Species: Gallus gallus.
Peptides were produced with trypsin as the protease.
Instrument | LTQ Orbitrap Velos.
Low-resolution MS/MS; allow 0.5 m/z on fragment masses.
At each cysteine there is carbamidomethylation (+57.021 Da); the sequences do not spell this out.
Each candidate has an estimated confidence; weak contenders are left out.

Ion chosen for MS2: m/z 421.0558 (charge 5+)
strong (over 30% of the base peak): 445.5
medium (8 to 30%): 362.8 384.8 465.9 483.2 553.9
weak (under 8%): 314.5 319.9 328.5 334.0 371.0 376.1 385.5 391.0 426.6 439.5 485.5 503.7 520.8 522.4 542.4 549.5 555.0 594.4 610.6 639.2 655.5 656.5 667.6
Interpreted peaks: {"y10^2+": 553.9, "y13^3+": 445.5, "b6": 542.4, "b7": 655.5, "b7^2+": 328.5, "b8^2+": 384.8, "y14^3+ or y5-NH3": 483.2, "b7 isotope": 656.5}
Best hit: SKLAAAILGGIDQIHIKPGAK - fairly confident
Chemical formula: C95H165N27O26
Backbone bonds with an ion: 4 of 20
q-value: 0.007
Observed mass: 2100.243 Da
Residues the ladder does not order: S1-A6, G9-I11, D12-K21